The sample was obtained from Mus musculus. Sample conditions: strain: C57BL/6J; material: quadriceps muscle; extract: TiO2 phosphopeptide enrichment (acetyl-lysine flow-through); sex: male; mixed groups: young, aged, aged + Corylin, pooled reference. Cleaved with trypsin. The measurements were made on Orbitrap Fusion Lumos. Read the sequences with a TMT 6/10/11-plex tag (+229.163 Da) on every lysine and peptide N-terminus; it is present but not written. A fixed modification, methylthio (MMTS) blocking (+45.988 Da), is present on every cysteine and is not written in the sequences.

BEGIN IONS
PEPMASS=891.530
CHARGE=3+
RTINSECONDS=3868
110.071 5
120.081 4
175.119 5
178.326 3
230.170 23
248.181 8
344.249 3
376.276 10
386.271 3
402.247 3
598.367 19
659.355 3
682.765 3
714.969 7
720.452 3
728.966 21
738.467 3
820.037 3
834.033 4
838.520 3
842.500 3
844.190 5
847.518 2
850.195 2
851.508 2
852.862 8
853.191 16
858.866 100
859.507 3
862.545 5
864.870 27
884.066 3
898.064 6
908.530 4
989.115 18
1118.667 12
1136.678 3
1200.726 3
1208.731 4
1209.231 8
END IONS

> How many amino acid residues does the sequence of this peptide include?
The peptide has 20 residues.

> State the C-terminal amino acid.
Arginine (R).

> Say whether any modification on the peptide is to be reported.
Yes: phosphorylation on S15.

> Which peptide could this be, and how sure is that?
RTPTTLSIKPLGAIS(ph)PVLNR, probability 0.99

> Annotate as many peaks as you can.
175.119 is y1, 402.247 is y3, 598.367 is y5, 386.271 is b1, 728.966 is b9++, 834.033 is b11++, 862.545 is b12++, 898.064 is b13++, 851.508 is y8-H3PO4, 908.530 is y9-H3PO4, 1118.667 is y11-H3PO4, 738.467 is y12-H3PO4++, 838.520 is y14-H3PO4++, 720.452 is b9-NH3++, 989.115 is b15-H3PO4++, 858.866 is prec-H3PO4+++, 230.170 is cleaved tag

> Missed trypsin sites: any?
1, namely after R1.

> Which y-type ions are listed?
y1, y3 and y5.

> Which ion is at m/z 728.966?
The peak at m/z 728.966 comes from b9++, that is, the first 9 residues (RTPTTLSIK), charge 2+.

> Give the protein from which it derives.
PDZ domain-containing protein 8 (Pdzd8, B9EJ80), residues 518 to 537.